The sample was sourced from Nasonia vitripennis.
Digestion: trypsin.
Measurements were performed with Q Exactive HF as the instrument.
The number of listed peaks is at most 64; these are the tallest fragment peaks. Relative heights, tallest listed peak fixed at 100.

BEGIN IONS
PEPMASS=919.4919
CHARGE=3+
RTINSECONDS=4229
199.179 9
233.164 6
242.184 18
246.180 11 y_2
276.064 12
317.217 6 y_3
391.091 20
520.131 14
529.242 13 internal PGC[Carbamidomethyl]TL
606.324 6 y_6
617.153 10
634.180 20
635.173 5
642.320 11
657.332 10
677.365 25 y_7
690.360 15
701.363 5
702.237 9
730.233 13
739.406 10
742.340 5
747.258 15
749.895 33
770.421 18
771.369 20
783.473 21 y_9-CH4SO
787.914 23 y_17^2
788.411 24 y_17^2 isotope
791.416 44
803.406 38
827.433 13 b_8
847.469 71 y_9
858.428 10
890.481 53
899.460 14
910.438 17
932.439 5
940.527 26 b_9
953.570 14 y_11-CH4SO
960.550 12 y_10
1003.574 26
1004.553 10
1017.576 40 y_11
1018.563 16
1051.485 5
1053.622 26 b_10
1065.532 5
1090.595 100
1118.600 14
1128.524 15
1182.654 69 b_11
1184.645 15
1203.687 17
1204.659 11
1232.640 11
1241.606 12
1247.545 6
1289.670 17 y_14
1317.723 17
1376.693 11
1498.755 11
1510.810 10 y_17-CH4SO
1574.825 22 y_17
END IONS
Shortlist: {"GILKPGC[Carbamidomethyl]TLIEPTSGNTGIGLAM[Oxidation]AAAVK": "high"}
Molecular formula: C119H206N32O38S2; Calculated monoisotopic mass: 2755.4612 Da; Share of listed intensity explained: 37%; Bonds covered: 12 of 27; Protein match: Cystathionine beta-synthase (100115316, A0A7M7GAW2); Observed mass: 2755.454 Da; Stretches of unproven order: G1-T8, P12-S14, G15-T17, G20-L21, M23-A25, V27-K28